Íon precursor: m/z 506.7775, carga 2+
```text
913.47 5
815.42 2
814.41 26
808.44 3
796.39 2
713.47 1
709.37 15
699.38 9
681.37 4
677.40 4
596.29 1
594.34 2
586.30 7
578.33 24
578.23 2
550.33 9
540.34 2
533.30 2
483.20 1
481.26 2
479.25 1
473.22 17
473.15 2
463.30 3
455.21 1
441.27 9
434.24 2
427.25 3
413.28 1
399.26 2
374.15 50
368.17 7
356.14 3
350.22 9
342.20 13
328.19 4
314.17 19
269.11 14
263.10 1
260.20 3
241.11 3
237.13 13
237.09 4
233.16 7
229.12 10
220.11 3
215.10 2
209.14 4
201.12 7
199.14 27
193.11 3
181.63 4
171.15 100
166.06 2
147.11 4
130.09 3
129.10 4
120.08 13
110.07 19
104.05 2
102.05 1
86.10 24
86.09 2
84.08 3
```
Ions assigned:
237.09: y2 +MS
374.15: y3 +H
473.22: y4 +V
586.30: y5 +I
699.38: y6 +L
814.41: y7 +D
913.47: y8 +V
199.14: b2 +VV
314.17: b3 +D
427.25: b4 +L
540.34: b5 +I
356.14: y3-H2O
455.21: y4-H2O
681.37: y6-H2O
171.15: a2
399.26: a4
201.12: int DL-CO
209.14: int VH-CO
215.10: int VD
229.12: int DL
237.13: int VH
241.11: int HM-CO
269.11: int HM
328.19: int VDL
342.20: int DLI
350.22: int IVH
368.17: int VHM
441.27: int VDLI
463.30: int LIVH
481.26: int IVHM
86.10: imm(L/I)
104.05: imm(M)
110.07: imm(H)
Peptide candidates:
* VVDLIVHMS [0.99]
Modifications: none; Calculated mass: 1011.5423 Da; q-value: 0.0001; Specificity: one end was not made by the enzyme; Residues whose order the peaks leave open: M8-S9

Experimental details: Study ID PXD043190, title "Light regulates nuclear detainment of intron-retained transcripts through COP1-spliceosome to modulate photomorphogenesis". The sample was obtained from Arabidopsis thaliana. Conditions of this sample: genotype: DCS1 overexpression (YFP tag); treatment: immunoprecipitation bait DCS1 (YFP tag). enzyme=trypsin. Acquisition details: instrument Orbitrap Fusion, fragmentation HCD.